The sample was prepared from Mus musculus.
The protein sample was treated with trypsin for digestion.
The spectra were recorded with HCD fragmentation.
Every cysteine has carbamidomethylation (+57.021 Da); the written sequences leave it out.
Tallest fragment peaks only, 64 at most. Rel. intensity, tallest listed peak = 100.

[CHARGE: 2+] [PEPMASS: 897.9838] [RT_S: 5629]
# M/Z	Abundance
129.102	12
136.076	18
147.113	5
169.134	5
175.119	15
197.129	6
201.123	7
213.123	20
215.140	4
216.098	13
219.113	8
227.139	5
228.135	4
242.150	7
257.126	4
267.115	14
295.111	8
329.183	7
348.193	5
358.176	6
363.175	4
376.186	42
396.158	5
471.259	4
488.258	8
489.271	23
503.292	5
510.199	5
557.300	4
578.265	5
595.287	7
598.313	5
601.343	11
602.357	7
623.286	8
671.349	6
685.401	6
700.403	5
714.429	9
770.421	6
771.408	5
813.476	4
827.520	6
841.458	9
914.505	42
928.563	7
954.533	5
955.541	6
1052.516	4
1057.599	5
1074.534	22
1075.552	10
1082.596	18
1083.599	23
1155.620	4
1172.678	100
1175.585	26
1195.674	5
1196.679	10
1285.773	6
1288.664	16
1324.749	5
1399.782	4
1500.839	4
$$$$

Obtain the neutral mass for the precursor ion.
Neutral mass: 1793.953 Da; formula: (m/z − 1.00728) × 2.

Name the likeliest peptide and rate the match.
1. YMTNLPFTLILANQR: firm

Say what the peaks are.
136.076 [Y immonium] | 175.119 [y1] | 267.115 [a2] | 295.111 [b2] | 329.183 [internal TNL] | 396.158 [b3] | 488.258 [y4] | 510.199 [b4] | 595.287 [a5] | 601.343 [y5] | 623.286 [b5] | 700.403 [y12(2+)] | 714.429 [y6] | 827.520 [y7] | 928.563 [y8] | 1057.599 [y9-H2O] | 1172.678 [y10] | 1285.773 [y11] | 1399.782 [y12] | 1500.839 [y13]
Looks chimeric with: LDLQQIGALAVNPLGDR, 2+, precursor 897.00. Ions: 557.300 [y5] | 671.349 [y6] | 770.421 [y7] | 841.458 [y8] | 954.533 [y9] | 1082.596 [y11] | 1195.674 [y12]